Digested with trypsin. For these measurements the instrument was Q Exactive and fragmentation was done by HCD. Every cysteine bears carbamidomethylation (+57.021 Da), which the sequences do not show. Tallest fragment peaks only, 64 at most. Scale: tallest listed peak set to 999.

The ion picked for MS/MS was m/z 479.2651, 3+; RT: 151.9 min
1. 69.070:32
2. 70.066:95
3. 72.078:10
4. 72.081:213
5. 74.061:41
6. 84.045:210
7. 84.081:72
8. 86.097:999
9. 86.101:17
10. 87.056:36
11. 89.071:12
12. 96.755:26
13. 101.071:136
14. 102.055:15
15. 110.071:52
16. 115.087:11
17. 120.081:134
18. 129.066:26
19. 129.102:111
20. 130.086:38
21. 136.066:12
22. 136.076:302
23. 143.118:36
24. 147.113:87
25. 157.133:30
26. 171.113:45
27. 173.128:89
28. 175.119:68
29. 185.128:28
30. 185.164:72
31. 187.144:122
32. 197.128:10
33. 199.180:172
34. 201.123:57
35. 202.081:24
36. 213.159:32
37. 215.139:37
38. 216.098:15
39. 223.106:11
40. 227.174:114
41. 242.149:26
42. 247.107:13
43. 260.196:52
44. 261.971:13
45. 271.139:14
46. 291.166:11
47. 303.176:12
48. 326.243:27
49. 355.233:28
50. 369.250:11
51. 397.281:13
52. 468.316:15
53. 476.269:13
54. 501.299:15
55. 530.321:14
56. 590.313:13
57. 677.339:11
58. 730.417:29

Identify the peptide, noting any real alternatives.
{"ILVAAQYSNTDIK": 0.99}

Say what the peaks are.
147.113  y1
74.061  y1^2+
260.196  y2
476.269  y4
590.313  y5
677.339  y6
227.174  b2
326.243  b3
397.281  b4
468.316  b5
129.102  y1-18
130.086  y1-17
199.180  a2
143.118  internal-VA-28
171.113  internal-VA
185.164  internal-LV-28
202.081  internal-SN
213.159  internal-LV
216.098  internal-NT
242.149  internal-VAA
271.139  internal-AAQ
355.233  internal-LVAA
72.081  imm. V
84.045  imm. Q-17
84.081  imm. K-17
86.097  imm. L/I
87.056  imm. N
101.071  imm. Q
136.076  imm. Y